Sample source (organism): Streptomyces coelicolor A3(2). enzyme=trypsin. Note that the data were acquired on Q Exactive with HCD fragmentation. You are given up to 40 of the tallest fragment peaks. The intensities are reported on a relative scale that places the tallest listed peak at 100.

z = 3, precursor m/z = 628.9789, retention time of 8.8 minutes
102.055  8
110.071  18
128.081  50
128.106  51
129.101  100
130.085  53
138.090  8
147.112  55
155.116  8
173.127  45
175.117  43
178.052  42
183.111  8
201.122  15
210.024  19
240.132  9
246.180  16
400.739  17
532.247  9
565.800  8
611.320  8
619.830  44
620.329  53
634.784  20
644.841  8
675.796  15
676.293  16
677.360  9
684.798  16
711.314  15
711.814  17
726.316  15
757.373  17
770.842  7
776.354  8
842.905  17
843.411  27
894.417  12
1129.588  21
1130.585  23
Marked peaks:
y1-18	129.10
y1	147.11
y1-17	130.09
a2	173.13
y15^2+ 13C	843.41
Imm-H	110.07
y13^2+	757.37
y15^2+	842.91
y2	246.18
b2	201.12
b3-18	240.13
y12^2+	677.36
b2-18	183.11
Assignment: VTGNC(cam)TQHQRDVATAVK
Conf.: high
Precursor error: -6.5 ppm
Explained intensity: 41%
Bond coverage: 5 of 16